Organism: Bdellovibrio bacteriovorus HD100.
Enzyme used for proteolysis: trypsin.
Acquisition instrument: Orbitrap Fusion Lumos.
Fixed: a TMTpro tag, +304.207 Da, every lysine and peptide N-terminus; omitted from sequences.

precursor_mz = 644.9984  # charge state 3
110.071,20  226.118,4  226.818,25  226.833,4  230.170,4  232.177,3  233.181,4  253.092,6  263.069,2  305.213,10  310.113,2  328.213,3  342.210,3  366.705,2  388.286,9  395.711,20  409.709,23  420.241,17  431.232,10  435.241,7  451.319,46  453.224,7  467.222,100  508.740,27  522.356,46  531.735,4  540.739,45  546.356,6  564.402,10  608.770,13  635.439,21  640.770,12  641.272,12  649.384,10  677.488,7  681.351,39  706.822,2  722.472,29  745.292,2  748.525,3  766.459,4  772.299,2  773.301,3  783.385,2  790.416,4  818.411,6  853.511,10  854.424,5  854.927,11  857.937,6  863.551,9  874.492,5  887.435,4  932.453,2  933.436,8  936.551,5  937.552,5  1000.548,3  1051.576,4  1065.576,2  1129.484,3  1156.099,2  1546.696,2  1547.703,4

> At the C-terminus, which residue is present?
K = lysine.

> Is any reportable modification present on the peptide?
Yes, as follows: oxidation on M7.

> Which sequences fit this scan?
DFGGHDM[Oxidation]MSLAK
Confidence in the match: 0.99
Could also be: -

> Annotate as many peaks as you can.
imm H at 110.071; HD internal at 253.092; DM[Oxidation] internal at 263.069; whole tag at 305.213; GHD internal at 310.113; b5^2 at 409.709; b1 at 420.241; y1 at 451.319; b6^2 at 467.222; y2 at 522.356; b7-H2O^2 at 531.735; b7^2 at 540.739; y3 at 635.439; b9-H2O^2 at 640.770; b9-H2O^2+i at 641.272; b4 at 681.351; y4 at 722.472; a5 at 790.416; b5 at 818.411; y5 at 853.511; b6 at 933.436; y6-CH4SO at 936.551; y6-CH4SO+i at 937.552; y6 at 1000.548; y7-CH4SO at 1051.576